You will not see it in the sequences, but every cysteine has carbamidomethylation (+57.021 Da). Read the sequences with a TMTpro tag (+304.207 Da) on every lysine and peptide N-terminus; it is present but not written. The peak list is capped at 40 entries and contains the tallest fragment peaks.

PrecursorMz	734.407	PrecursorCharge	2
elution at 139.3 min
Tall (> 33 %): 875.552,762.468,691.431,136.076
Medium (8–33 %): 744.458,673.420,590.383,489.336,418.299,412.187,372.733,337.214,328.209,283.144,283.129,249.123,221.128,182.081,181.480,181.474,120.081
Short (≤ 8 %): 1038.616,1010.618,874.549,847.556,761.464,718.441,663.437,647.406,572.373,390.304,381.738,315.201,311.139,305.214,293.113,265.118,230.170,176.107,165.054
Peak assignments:
- y1 +Y, 182.081
- y2 +T, 283.129
- b1 +L, 418.299
- b2 +A, 489.336
- b3 +T, 590.383
- b4 +T, 691.431
- b5 +A, 762.468
- b6 +L, 875.552
- b7 +Y, 1038.616
- y2-H2O, 265.118
- y3-H2O, 412.187
- b3-H2O, 572.373
- b4-H2O, 673.420
- b5-H2O, 744.458
- a1, 390.304
- a4, 663.437
- a6, 847.556
- a7, 1010.618
- int(FT-CO), 221.128
- int(FT), 249.123
- int(YF-CO), 283.144
- int(YF), 311.139
- imm F, 120.081
- imm Y, 136.076
- cleaved tag, 305.214
Rank 1: LATTALYFTY, secure
Modifications: only the fixed ones; Formula: C65[13C]7H107N11[15N]2O19; Theoretical neutral mass: 1466.7982 Da; Matched intensity: 78%; Termini: one end was not made by the enzyme

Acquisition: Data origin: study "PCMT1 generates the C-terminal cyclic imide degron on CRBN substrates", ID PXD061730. Species in the dataset: Homo sapiens and Mus musculus. Conditions of this sample: run type: fraction series; material: hippocampus; tmt channels: wild type and Crbn knockout mice (4 each); fraction: 7. The proteins had been digested by trypsin. For these measurements the instrument was Orbitrap Eclipse and fragmentation was done by HCD.